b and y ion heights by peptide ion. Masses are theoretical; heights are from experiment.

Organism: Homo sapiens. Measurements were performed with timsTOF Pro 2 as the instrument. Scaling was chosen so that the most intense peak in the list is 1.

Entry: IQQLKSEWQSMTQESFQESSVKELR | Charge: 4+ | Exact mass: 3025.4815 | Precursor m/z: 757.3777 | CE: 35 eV
• 209.126 Th / 0.179 <y_3++>
• 242.150 Th / 0.495 <b_2>
• 273.174 Th / 0.605 <y_4++>
• 288.203 Th / 0.684 <y_2>
• 370.208 Th / 0.710 <b_3>
• 409.740 Th / 0.490 <y_7++>
• 414.235 Th / 0.516 <b_7++>
• 417.246 Th / 0.300 <y_3>
• 474.261 Th / 0.400 <y_8++>
• 483.293 Th / 0.663 <b_4>
• 507.274 Th / 0.284 <b_8++>
• 545.341 Th / 0.579 <y_4>
• 571.304 Th / 0.305 <b_9++>
• 611.388 Th / 0.195 <b_5>
• 611.825 Th / 0.416 <y_10++>
• 614.820 Th / 0.563 <b_10++>
• 644.409 Th / 0.363 <y_5>
• 655.341 Th / 0.326 <y_11++>
• 680.340 Th / 0.453 <b_11++>
• 698.420 Th / 0.205 <b_6>
• 719.862 Th / 1.000 <y_12++>
• 730.864 Th / 0.563 <b_12++>
• 731.441 Th / 0.405 <y_6>
• 783.892 Th / 0.432 <y_13++>
• 794.893 Th / 0.505 <b_13++>
• 818.473 Th / 0.658 <y_7>
• 827.462 Th / 0.374 <b_7>
• 834.415 Th / 0.689 <y_14++>
• 859.414 Th / 0.284 <b_14++>
• 899.936 Th / 0.679 <y_15++>
• 902.930 Th / 0.274 <b_15++>
• 943.452 Th / 0.842 <y_16++>
• 947.516 Th / 0.374 <y_8>
• 1007.481 Th / 0.400 <y_17++>
• 1013.541 Th / 0.305 <b_8>
• 1040.494 Th / 0.126 <b_17++>
• 1075.574 Th / 0.195 <y_9>
• 1100.521 Th / 0.111 <y_18++>
• 1141.600 Th / 0.684 <b_9>
• 1165.042 Th / 0.268 <y_19++>
• 1208.558 Th / 0.211 <y_20++>
• 1222.643 Th / 0.179 <y_10>
• 1228.632 Th / 0.268 <b_10>
• 1272.605 Th / 0.421 <y_21++>
• 1305.629 Th / 0.221 <b_22++>
• 1309.675 Th / 0.279 <y_11>
• 1359.673 Th / 0.058 <b_11>
• 1438.717 Th / 0.290 <y_12>
• 1460.720 Th / 0.242 <b_12>
• 1566.776 Th / 0.232 <y_13>

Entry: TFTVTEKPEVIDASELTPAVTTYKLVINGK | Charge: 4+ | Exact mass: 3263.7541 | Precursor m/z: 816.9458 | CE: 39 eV
• 249.123 Th / 0.824 <b_2>
• 318.177 Th / 0.780 <y_3>
• 350.171 Th / 0.465 <b_3>
• 386.258 Th / 0.490 <y_7++>
• 404.216 Th / 0.352 <b_7++>
• 431.261 Th / 0.616 <y_4>
• 517.264 Th / 0.509 <b_9++>
• 550.287 Th / 0.415 <b_5>
• 568.837 Th / 0.396 <y_10++>
• 643.414 Th / 0.572 <y_6>
• 653.890 Th / 0.226 <y_12++>
• 679.330 Th / 0.170 <b_6>
• 680.853 Th / 0.403 <b_12++>
• 702.417 Th / 1.000 <y_13++>
• 716.372 Th / 0.710 <b_13++>
• 752.940 Th / 0.598 <y_14++>
• 771.509 Th / 0.849 <y_7>
• 807.425 Th / 0.503 <b_7>
• 809.482 Th / 0.572 <y_15++>
• 874.004 Th / 0.327 <y_16++>
• 934.572 Th / 0.258 <y_8>
• 953.038 Th / 0.377 <y_18++>
• 1010.552 Th / 0.365 <y_19++>
• 1035.620 Th / 0.138 <y_9>
• 1132.589 Th / 0.642 <b_10>
• 1136.667 Th / 0.251 <y_10>
• 1229.676 Th / 0.447 <y_23++>
• 1306.773 Th / 0.226 <y_12>
• 1403.826 Th / 0.289 <y_13>
• 1431.737 Th / 0.245 <b_13>
• 1518.769 Th / 0.132 <b_14>

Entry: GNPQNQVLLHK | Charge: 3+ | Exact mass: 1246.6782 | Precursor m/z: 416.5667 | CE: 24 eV
• 269.124 Th / 0.611 <b_3>
• 284.172 Th / 0.458 <y_2>
• 397.256 Th / 1.000 <y_3>
• 510.340 Th / 0.951 <y_4>
• 538.814 Th / 0.611 <y_9++>
• 609.408 Th / 0.868 <y_5>
• 737.467 Th / 0.465 <y_6>
• 851.510 Th / 0.312 <y_7>
• 979.568 Th / 0.361 <y_8>

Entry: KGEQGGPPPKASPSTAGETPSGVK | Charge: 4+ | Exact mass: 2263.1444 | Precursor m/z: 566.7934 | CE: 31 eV
• 294.671 Th / 1.000 <y_6++>
• 303.203 Th / 0.719 <y_3>
• 390.235 Th / 0.604 <y_4>
• 487.287 Th / 0.562 <y_5>
• 557.268 Th / 0.573 <b_6>
• 567.799 Th / 0.438 <b_12++>
• 588.335 Th / 0.792 <y_6>
• 654.321 Th / 0.740 <b_7>
• 659.841 Th / 0.625 <b_14++>
• 710.365 Th / 0.823 <b_15++>
• 717.378 Th / 0.500 <y_7>
• 751.373 Th / 0.229 <b_8>
• 757.396 Th / 0.573 <y_16++>
• 774.394 Th / 0.521 <b_17++>
• 774.399 Th / 0.500 <y_8>
• 845.436 Th / 0.802 <y_9>
• 911.471 Th / 0.094 <y_20++>
• 1033.516 Th / 0.635 <y_11>

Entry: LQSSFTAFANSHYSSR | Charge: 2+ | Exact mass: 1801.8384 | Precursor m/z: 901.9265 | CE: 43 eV
• 242.150 Th / 0.537 <b_2>
• 262.151 Th / 0.458 <y_2>
• 329.182 Th / 0.236 <b_3>
• 349.183 Th / 0.537 <y_3>
• 416.214 Th / 0.245 <b_4>
• 512.246 Th / 0.500 <y_4>
• 563.282 Th / 0.468 <b_5>
• 649.305 Th / 0.514 <y_5>
• 664.330 Th / 0.245 <b_6>
• 735.367 Th / 0.398 <b_7>
• 736.337 Th / 0.222 <y_6>
• 850.380 Th / 0.963 <y_7>
• 882.436 Th / 0.111 <b_8>
• 921.417 Th / 0.481 <y_8>
• 1067.516 Th / 0.287 <b_10>
• 1068.486 Th / 1.000 <y_9>
• 1139.523 Th / 0.333 <y_10>
• 1154.548 Th / 0.296 <b_11>
• 1240.571 Th / 0.657 <y_11>
• 1387.639 Th / 0.194 <y_12>
• 1474.671 Th / 0.116 <y_13>
• 1561.703 Th / 0.611 <y_14>

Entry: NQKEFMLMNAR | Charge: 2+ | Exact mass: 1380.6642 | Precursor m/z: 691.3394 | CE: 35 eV
• 243.109 Th / 0.322 <b_2>
• 360.199 Th / 0.431 <y_3>
• 371.204 Th / 0.546 <b_3>
• 491.239 Th / 0.563 <y_4>
• 500.246 Th / 0.155 <b_4>
• 604.324 Th / 0.919 <y_5>
• 647.315 Th / 0.167 <b_5>
• 735.364 Th / 0.339 <y_6>
• 778.355 Th / 0.236 <b_6>
• 882.432 Th / 0.328 <y_7>
• 1011.475 Th / 1.000 <y_8>
• 1139.570 Th / 0.287 <y_9>

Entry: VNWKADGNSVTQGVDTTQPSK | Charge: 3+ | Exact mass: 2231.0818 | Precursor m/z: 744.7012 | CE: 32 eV
• 331.198 Th / 1.000 <y_3>
• 443.214 Th / 0.496 <b_8++>
• 459.256 Th / 0.558 <y_4>
• 486.730 Th / 0.837 <b_9++>
• 528.293 Th / 0.388 <b_4>
• 536.265 Th / 0.512 <b_10++>
• 560.304 Th / 0.597 <y_5>
• 581.291 Th / 0.504 <y_11++>
• 586.788 Th / 0.419 <b_11++>
• 599.330 Th / 0.729 <b_5>
• 630.825 Th / 0.550 <y_12++>
• 661.352 Th / 0.411 <y_6>
• 679.328 Th / 0.969 <b_13++>
• 714.357 Th / 0.295 <b_6>
• 728.863 Th / 0.604 <b_14++>
• 776.378 Th / 0.512 <y_7>
• 836.900 Th / 0.140 <b_16++>
• 875.447 Th / 0.349 <y_8>
• 885.421 Th / 0.550 <b_8>
• 932.468 Th / 0.388 <y_9>
• 972.453 Th / 0.520 <b_9>
• 1009.993 Th / 0.550 <y_19++>
• 1043.495 Th / 0.395 <b_20++>
• 1060.527 Th / 0.589 <y_10>
• 1067.014 Th / 0.620 <y_20++>
• 1071.522 Th / 0.542 <b_10>
• 1161.575 Th / 0.178 <y_11>
• 1172.569 Th / 0.279 <b_11>
• 1300.628 Th / 0.922 <b_12>

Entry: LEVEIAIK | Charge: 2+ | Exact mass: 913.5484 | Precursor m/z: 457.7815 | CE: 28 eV
• 243.134 Th / 0.311 <b_2>
• 260.197 Th / 0.278 <y_2>
• 331.234 Th / 0.278 <y_3>
• 342.202 Th / 0.410 <b_3>
• 444.318 Th / 0.759 <y_4>
• 471.245 Th / 0.660 <b_4>
• 573.361 Th / 0.368 <y_5>
• 584.329 Th / 0.358 <b_5>
• 655.366 Th / 0.189 <b_6>
• 672.429 Th / 0.910 <y_6>
• 768.450 Th / 0.236 <b_7>
• 801.472 Th / 1.000 <y_7>

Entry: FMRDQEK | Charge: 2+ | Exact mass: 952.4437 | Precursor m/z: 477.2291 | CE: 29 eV
• 404.214 Th / 0.671 <y_3>
• 435.217 Th / 0.423 <b_3>
• 519.241 Th / 0.482 <y_4>
• 550.244 Th / 0.913 <b_4>
• 675.342 Th / 0.628 <y_5>
• 678.303 Th / 0.569 <b_5>
• 806.383 Th / 1.000 <y_6>
• 807.345 Th / 0.182 <b_6>

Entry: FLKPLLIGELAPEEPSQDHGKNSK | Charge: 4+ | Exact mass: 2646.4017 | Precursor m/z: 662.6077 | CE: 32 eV
• 234.145 Th / 0.186 <y_2>
• 413.283 Th / 0.505 <b_7++>
• 441.794 Th / 0.295 <b_8++>
• 457.228 Th / 0.281 <y_8++>
• 476.283 Th / 0.181 <y_4>
• 506.315 Th / 0.386 <b_9++>
• 533.304 Th / 0.252 <y_5>
• 549.270 Th / 0.595 <y_10++>
• 562.858 Th / 0.467 <b_10++>
• 599.392 Th / 0.352 <b_5>
• 670.363 Th / 0.262 <y_6>
• 678.313 Th / 0.481 <y_12++>
• 712.476 Th / 0.310 <b_6>
• 726.839 Th / 1.000 <y_13++>
• 762.358 Th / 0.238 <y_14++>
• 775.945 Th / 0.262 <b_14++>
• 785.390 Th / 0.148 <y_7>
• 818.900 Th / 0.448 <y_15++>
• 825.560 Th / 0.462 <b_7>
• 882.581 Th / 0.233 <b_8>
• 911.932 Th / 0.428 <y_17++>
• 913.449 Th / 0.376 <y_8>
• 968.474 Th / 0.300 <y_18++>
• 1000.481 Th / 0.400 <y_9>
• 1011.624 Th / 0.324 <b_9>
• 1097.533 Th / 0.424 <y_10>
• 1124.708 Th / 0.305 <b_10>
• 1195.745 Th / 0.152 <b_11>
• 1226.576 Th / 0.214 <y_11>
• 1452.671 Th / 0.100 <y_13>

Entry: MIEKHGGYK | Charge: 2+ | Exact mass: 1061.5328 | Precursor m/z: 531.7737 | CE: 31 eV
• 367.198 Th / 0.314 <y_3>
• 374.174 Th / 0.320 <b_3>
• 424.219 Th / 0.400 <y_4>
• 561.278 Th / 1.000 <y_5>
• 639.328 Th / 0.200 <b_5>
• 689.373 Th / 0.211 <y_6>
• 753.371 Th / 0.371 <b_7>
• 818.416 Th / 0.600 <y_7>
• 931.500 Th / 0.246 <y_8>

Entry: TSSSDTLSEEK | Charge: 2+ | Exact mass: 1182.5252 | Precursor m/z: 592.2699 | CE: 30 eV
• 363.151 Th / 0.716 <b_4>
• 405.198 Th / 0.459 <y_3>
• 605.314 Th / 0.473 <y_5>
• 706.362 Th / 0.338 <y_6>
• 821.389 Th / 1.000 <y_7>
• 908.421 Th / 0.852 <y_8>
• 995.453 Th / 0.676 <y_9>
• 1082.485 Th / 0.729 <y_10>